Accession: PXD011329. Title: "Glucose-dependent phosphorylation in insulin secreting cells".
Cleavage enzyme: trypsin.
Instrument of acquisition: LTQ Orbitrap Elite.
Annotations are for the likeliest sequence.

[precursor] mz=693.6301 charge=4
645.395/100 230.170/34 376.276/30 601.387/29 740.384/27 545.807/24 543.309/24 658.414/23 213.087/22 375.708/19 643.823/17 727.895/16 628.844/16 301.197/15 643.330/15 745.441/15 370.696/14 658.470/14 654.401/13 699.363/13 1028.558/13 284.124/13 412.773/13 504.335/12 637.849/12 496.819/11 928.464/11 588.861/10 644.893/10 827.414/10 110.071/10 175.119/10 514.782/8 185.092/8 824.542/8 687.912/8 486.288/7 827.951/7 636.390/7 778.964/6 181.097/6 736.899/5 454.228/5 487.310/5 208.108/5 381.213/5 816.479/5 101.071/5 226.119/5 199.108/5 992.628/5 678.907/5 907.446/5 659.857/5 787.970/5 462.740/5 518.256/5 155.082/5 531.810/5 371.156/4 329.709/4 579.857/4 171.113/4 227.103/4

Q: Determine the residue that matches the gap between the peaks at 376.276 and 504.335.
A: Measured gap 128.059 versus residue mass 128.059: a match to glutamine (Q).

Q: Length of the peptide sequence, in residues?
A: Peptide length = 21 residues.

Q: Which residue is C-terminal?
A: K = lysine.

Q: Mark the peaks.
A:
| m/z | ion |
|---|---|
| 376.276 | y1 |
| 504.335 | y2 |
| 601.387 | y3 |
| 301.197 | y3 2+ |
| 658.414 | y4 |
| 329.709 | y4 2+ |
| 745.441 | y5 |
| 816.479 | y6 |
| 1028.558 | y8 |
| 514.782 | y8 2+ |
| 658.470 | b2 |
| 545.807 | b6 2+ |
| 637.849 | b8 2+ |
| 736.899 | b10 2+ |
| 487.310 | y2-NH3 |
| 824.542 | b4-H3PO4 |
| 412.773 | b4-H3PO4 2+ |
| 992.628 | b6-H3PO4 |
| 496.819 | b6-H3PO4 2+ |
| 588.861 | b8-H3PO4 2+ |
| 628.844 | b8-H2O 2+ |
| 687.912 | b10-H3PO4 2+ |
| 727.895 | b10-H2O 2+ |
| 787.970 | b12-H3PO4 2+ |
| 827.951 | b12-H2O 2+ |
| 284.124 | internal APD |
| 371.156 | internal SAPD |
| 101.071 | imm. Q |
| 230.170 | whole tag |

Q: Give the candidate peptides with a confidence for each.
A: (+229.16)-AK(+229.16)PS(+79.97)PAPSPTISAPDASGPQK(+229.16) 0.99

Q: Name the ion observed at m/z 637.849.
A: Peak m/z 637.849 -> b8 2+: the first 8 residues (AKPSPAPS), charge 2+.